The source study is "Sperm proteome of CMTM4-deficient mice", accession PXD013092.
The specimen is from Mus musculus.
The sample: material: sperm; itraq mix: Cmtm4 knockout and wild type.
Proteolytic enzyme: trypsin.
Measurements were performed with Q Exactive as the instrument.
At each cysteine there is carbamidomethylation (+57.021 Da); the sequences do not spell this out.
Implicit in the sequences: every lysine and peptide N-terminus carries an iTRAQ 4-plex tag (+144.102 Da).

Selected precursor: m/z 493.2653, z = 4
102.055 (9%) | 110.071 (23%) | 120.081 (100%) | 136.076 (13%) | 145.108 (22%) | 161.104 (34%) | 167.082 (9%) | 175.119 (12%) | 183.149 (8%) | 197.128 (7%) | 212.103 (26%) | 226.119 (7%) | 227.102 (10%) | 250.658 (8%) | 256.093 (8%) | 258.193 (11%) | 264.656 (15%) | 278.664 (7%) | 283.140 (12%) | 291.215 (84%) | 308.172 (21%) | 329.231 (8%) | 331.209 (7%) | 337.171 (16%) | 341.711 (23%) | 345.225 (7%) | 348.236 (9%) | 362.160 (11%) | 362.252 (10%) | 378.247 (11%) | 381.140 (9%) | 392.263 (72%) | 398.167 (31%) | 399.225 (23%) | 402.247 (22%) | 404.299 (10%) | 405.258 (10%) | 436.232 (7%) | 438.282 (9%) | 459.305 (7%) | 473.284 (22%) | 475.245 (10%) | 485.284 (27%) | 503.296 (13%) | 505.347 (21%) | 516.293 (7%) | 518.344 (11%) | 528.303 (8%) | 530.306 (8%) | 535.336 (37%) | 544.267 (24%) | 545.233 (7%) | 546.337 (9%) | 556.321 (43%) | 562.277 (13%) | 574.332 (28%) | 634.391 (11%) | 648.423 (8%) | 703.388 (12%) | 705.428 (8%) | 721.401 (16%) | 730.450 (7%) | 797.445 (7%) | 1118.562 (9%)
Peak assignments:
| m/z | ion |
|---|---|
| 102.055 | imm. E |
| 120.081 | imm. F |
| 145.108 | whole tag |
| 258.193 | b1 |
| 283.140 | PNA internal |
| 291.215 | y1 |
| 345.225 | b2 |
| 392.263 | y2 |
| 398.167 | PNAD internal |
| 473.284 | b3 |
| 505.347 | y3 |
| 545.233 | PNADF internal |
| 546.337 | a4 |
| 556.321 | b4-18 |
| 574.332 | b4 |
| 634.391 | y4 |
| 703.388 | b5-18 |
| 705.428 | y5 |
| 721.401 | b5 |
| 1118.562 | b9 |
Plausible peptides:
#1 LSQTFPNADFAEITK, confident
Chemical formula: C84[13C]6H140N20[15N]2O27
Precursor mass error: -4.0 ppm
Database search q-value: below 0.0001
Protein: Albumin (Alb, P07724)
Protein's organism: Mus musculus
Precursor neutral mass: 1969.032 Da
Order not fixed by the main ion series: P6-D9